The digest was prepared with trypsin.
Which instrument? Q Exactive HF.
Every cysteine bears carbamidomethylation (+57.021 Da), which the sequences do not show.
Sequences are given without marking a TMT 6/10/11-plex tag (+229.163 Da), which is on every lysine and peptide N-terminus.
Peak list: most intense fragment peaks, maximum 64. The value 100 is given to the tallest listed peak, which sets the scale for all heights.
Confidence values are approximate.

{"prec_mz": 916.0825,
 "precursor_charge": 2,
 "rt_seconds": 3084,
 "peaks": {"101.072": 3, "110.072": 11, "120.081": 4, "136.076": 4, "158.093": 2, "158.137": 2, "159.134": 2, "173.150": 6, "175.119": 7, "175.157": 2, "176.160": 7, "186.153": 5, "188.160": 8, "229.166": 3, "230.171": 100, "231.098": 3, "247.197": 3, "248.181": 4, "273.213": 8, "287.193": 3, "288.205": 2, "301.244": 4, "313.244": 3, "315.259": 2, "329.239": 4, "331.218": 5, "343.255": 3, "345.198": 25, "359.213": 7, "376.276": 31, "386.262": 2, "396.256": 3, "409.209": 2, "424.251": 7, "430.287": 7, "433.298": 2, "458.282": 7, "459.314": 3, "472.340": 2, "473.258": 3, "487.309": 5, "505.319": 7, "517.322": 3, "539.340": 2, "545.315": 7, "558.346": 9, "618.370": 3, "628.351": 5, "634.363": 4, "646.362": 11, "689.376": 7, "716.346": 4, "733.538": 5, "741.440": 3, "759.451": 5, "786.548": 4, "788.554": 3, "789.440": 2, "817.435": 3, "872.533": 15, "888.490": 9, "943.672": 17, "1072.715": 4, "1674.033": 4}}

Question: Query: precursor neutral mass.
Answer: From (m/z − 1.00728) × 2 we get 1830.150 Da.

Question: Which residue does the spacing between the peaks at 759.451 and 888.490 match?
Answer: Observed 129.039, residue mass 129.043, matched to glutamate (E).

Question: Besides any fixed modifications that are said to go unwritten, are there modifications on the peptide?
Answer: Nope.

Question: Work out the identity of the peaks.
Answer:
376.276  y1 +K
733.538  y2 +K
943.672  y4 +PL
1072.715  y5 +E
345.198  b1 +D
458.282  b2 +L
545.315  b3 +S
646.362  b4 +T
759.451  b5 +I
888.490  b6 +E
628.351  b4-H2O
741.440  b5-H2O
430.287  a2
517.322  a3
618.370  a4
230.171  tag ion

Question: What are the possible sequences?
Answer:
- DLSTIEPLKK, probability 99%

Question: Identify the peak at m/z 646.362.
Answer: m/z 646.362 = b4; the first 4 residues (DLST), charge 1+.

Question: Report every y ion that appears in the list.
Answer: y1, y2, y4 and y5.